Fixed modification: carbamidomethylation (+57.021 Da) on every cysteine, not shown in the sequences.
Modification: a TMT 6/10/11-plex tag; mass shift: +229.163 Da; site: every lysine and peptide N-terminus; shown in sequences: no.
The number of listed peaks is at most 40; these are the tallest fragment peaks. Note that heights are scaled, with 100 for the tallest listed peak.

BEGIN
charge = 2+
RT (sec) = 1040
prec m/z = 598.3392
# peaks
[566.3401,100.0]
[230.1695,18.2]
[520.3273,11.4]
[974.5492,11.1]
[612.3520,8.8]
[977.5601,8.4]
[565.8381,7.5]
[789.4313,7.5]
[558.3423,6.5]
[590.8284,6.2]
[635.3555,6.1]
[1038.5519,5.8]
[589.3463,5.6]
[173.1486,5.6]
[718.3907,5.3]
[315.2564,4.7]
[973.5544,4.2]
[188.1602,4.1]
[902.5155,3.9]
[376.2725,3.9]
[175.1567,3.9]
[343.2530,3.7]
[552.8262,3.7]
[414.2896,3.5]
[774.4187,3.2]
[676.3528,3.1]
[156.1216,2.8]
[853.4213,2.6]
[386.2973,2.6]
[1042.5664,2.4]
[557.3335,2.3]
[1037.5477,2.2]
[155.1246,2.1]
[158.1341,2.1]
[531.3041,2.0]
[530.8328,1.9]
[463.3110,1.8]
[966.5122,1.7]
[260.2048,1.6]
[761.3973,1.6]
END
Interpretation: LAM[+15.9949]DGSK
Match probability: 99%
Modifications: oxidation on M3
Calculated mass: 1194.6684 Da
Mass error: -3.8 ppm
Matched intensity: 64%
Bond coverage: 6 of 6
Source protein: Adenylosuccinate synthetase (HaLaN_05814, A0A699Z4Y0)
Position in protein: 124-130
Order taken from the database: none
Ions assigned:
230.1695	whole tag
315.2564	a1+
343.2530	b1+
376.2725	y1+
386.2973	a2+
414.2896	b2+
463.3110	y2+
520.3273	y3+
566.3401	prec-CH4SO++
612.3520	b4-CH4SO+
635.3555	y4+
676.3528	b4+
718.3907	y5-CH4SO+
789.4313	y6-CH4SO+
853.4213	y6+

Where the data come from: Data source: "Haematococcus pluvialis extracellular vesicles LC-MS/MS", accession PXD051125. EVs isolated from culture medium; proteins extracted with an exosome protein kit, reduced with DTT, alkylated with iodoacetamide, trypsin digested, C18 desalted, TMT labelled, HPLC fractionated, LC-MS/MS, MaxQuant. Sample conditions: organism: Haematococcus pluvialis; material: extracellular vesicles from culture medium; treatment: high light (350 µmol/m2/s) and sodium acetate (45 mM) stress; extract: exosome protein extraction kit, tryptic peptides; method: TMT labelling, HPLC fractionation, LC-MS/MS. Enzymatic digestion was performed using trypsin.